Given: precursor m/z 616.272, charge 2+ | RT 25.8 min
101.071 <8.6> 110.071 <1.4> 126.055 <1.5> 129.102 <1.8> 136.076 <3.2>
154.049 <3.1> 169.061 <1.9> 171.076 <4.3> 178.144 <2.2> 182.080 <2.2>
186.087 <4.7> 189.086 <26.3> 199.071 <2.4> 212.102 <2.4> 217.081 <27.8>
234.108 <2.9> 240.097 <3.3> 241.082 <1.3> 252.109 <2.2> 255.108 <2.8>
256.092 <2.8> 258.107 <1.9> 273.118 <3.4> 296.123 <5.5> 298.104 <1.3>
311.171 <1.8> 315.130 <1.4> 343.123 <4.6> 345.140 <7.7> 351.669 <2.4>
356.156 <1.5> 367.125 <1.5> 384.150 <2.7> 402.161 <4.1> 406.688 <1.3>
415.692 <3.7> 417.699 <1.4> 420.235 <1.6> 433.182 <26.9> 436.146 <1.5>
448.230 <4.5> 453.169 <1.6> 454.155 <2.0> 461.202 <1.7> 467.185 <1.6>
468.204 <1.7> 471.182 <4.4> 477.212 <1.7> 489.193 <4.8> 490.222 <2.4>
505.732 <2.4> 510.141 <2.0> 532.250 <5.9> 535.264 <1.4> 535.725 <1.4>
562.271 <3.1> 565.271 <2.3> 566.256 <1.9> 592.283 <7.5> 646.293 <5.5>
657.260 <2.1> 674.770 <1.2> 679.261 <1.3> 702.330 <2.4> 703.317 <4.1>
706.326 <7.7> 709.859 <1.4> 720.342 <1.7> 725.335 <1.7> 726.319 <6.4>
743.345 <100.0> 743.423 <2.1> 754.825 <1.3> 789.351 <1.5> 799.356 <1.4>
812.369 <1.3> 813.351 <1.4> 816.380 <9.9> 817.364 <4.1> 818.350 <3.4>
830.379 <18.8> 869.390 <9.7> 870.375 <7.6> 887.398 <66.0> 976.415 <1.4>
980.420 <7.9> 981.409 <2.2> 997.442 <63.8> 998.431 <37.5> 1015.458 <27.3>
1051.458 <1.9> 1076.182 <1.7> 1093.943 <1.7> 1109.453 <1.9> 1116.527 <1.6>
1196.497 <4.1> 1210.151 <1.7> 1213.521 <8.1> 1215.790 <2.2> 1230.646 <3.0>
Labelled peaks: 743.345 [y6]; 887.398 [y8]; 997.442 [y9-H2O]; 998.431 [y9-NH3]; 217.081 [b2]; 1015.458 [y9]; 433.182 [y3]; 189.086 [a2]; 830.379 [y7]; 869.390 [y8-H2O]; 101.071 [imm(Q)]; 345.140 [b3]; 870.375 [y8-NH3]; 726.319 [y6-NH3]; 532.250 [y4]; 646.293 [y5]; 296.123 [y2]; 489.193 [b5]; 186.087 [int. QG]; 448.230 [int. PNVH]; 471.182 [b5-H2O]; 402.161 [b4]; 415.692 [y7^2]; 273.118 [int. QGS]; 240.097 [int. EQ-H2O]; 136.076 [imm(Y)]; 562.271 [int. PNVHN]; 255.108 [int. QGS-H2O]; 384.150 [b4-H2O]; 199.071 [b2-H2O]; 212.102 [int. PN]; 182.080 [y1]; 252.109 [int. HN]; 258.107 [int. EQ]; 311.171 [int. PNV]; 356.156 [int. GSPN]; 315.130 [int. EQG]; 110.071 [imm(H)]; 813.351 [y7-NH3]; 799.356 [b8]; 812.369 [y7-H2O]; 406.688 [y7-H2O^2]
Top hit: SEQGSPNVHNY (almost certain)
Chemical formula: C51H74N16O20
Intensity explained: 77%
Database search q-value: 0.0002
Observed mass: 1230.529 Da

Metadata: Organism(s): Homo sapiens. Undigested sample; no protease applied. The measurements were made on Orbitrap Fusion Lumos.